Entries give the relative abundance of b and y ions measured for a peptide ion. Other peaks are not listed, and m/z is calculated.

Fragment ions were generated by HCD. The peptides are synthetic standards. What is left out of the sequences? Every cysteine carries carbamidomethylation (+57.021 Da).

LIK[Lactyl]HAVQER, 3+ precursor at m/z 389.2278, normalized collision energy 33
```text
{175.119, 24.41} y1+
{227.175, 2.62} b2+
{266.148, 0.51} y4++
{282.679, 5.76} b4++
{304.162, 7.17} y2+
{370.196, 60.21} y6++
{427.292, 3.02} b3+
{432.220, 29.20} y3+
{470.254, 30.13} y7++
{526.796, 3.76} y8++
{531.289, 37.74} y4+
{564.350, 4.11} b4+
{602.326, 100.00} y5+
{635.388, 2.20} b5+
{739.385, 67.77} y6+
{939.501, 6.85} y7+
```

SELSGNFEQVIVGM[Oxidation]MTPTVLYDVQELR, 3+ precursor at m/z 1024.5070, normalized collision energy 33
```text
{175.119, 11.44} y1+
{217.082, 18.65} b2+
{288.203, 11.22} y2+
{330.166, 6.33} b3+
{417.198, 1.46} b4+
{417.246, 4.59} y3+
{545.304, 8.40} y4+
{588.262, 3.48} b6+
{644.373, 27.37} y5+
{666.862, 4.19} y11++
{717.385, 0.96} y12++
{735.331, 6.30} b7+
{759.400, 18.86} y6+
{864.373, 2.92} b8+
{922.463, 36.50} y7+
{992.432, 5.35} b9+
{1035.547, 43.46} y8+
{1091.500, 13.23} b10+
{1134.615, 14.05} y9+
{1204.584, 5.40} b11+
{1235.663, 10.55} y10+
{1303.653, 2.93} b12+
{1332.716, 100.00} y11+
{1360.674, 2.10} b13+
{1433.763, 12.19} y12+
{1492.741, 1.34} y26++
{1564.804, 5.87} y13+
{1768.861, 1.98} y15+
{1867.929, 0.67} y16+
```

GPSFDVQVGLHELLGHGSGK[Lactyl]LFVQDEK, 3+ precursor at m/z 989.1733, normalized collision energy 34
```text
{147.113, 45.36} y1+
{155.081, 98.10} b2+
{242.114, 100.00} b3+
{276.155, 74.17} y2+
{391.182, 58.59} y3+
{504.209, 45.75} b5+
{519.241, 73.14} y4+
{603.277, 20.14} b6+
{618.309, 76.90} y5+
{731.336, 15.56} b7+
{765.378, 61.28} y6+
{850.454, 13.90} y15++
{878.462, 58.98} y7+
{983.505, 16.56} y17++
{1068.558, 27.64} y19++
{1135.599, 27.49} y9+
{1174.605, 70.36} b22++
{1222.631, 17.99} y10+
{1279.653, 52.59} y11+
{1416.712, 19.76} y12+
{1473.733, 43.02} y13+
```

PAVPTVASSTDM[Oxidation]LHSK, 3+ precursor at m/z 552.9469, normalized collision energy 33
```text
{147.113, 21.55} y1+
{169.097, 100.00} b2+
{234.145, 13.70} y2+
{268.166, 38.35} b3+
{316.165, 1.98} y5++
{365.218, 3.59} b4+
{371.204, 19.45} y3+
{373.679, 2.33} y6++
{424.203, 3.87} y7++
{466.266, 25.59} b5+
{467.719, 4.87} y8++
{484.288, 7.51} y4+
{511.235, 6.99} y9++
{546.753, 3.16} y10++
{565.334, 30.22} b6+
{596.287, 2.37} y11++
{631.323, 10.44} y5+
{636.372, 7.79} b7+
{646.811, 2.42} y12++
{695.338, 18.86} y13++
{723.404, 2.34} b8+
{744.872, 1.98} y14++
{746.350, 15.48} y6+
{810.436, 11.65} b9+
{847.398, 17.97} y7+
{934.430, 15.08} y8+
{1021.462, 32.15} y9+
{1092.499, 32.64} y10+
{1191.567, 8.15} y11+
{1292.615, 5.38} y12+
```

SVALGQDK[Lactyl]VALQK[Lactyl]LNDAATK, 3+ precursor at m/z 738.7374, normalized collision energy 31
```text
{147.113, 69.34} y1+
{187.108, 100.00} b2+
{248.160, 55.57} y2+
{253.134, 1.80} y5++
{258.145, 88.13} b3+
{319.198, 13.87} y3+
{371.229, 15.64} b4+
{390.235, 17.10} y4+
{428.250, 3.62} b5+
{436.230, 14.43} b8++
{466.756, 9.63} y8++
{505.262, 13.57} y5+
{530.785, 5.84} y9++
{587.327, 6.30} y10++
{619.305, 49.37} y6+
{641.854, 4.14} b12++
{732.389, 48.10} y7+
{741.912, 3.89} b13++
{855.475, 6.90} b15++
{871.452, 23.94} b8+
{932.505, 50.83} y8+
{948.507, 17.94} b17++
{970.520, 24.55} b9+
{1060.563, 36.28} y9+
{1154.642, 2.08} b11+
{1173.647, 6.07} y10+
{1244.684, 15.09} y11+
{1282.700, 4.87} b12+
{1343.753, 7.32} y12+
```

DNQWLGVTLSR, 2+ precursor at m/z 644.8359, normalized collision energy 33
```text
{175.119, 100.00} y1+
{230.077, 20.90} b2+
{262.151, 3.96} y2+
{358.136, 31.96} b3+
{375.235, 6.21} y3+
{476.283, 21.12} y4+
{530.301, 5.15} y9++
{544.215, 10.46} b4+
{575.351, 6.01} y5+
{632.373, 88.72} y6+
{657.299, 2.56} b5+
{745.457, 72.36} y7+
{931.536, 48.85} y8+
{1059.595, 9.39} y9+
```

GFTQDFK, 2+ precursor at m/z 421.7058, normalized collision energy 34
```text
{147.113, 45.70} y1+
{205.097, 21.90} b2+
{294.181, 100.00} y2+
{306.145, 1.92} b3+
{409.208, 30.47} y3+
{537.267, 13.40} y4+
{638.314, 62.79} y5+
```

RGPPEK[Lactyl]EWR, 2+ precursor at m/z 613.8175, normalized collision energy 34
```text
{175.119, 36.84} y1+
{214.130, 9.79} b2+
{311.183, 1.48} b3+
{361.198, 100.00} y2+
{369.201, 2.27} b6++
{408.235, 1.02} b4+
{433.722, 1.94} b7++
{458.730, 1.88} y6++
{490.241, 0.84} y3+
{507.256, 13.40} y7++
{526.762, 4.03} b8++
{535.767, 1.88} y8++
{537.278, 21.24} b5+
{690.357, 15.20} y4+
{737.394, 12.82} b6+
{819.400, 1.74} y5+
{866.437, 94.53} b7+
{916.452, 12.46} y6+
{1013.505, 26.42} y7+
{1052.516, 16.97} b8+
{1070.526, 43.80} y8+
```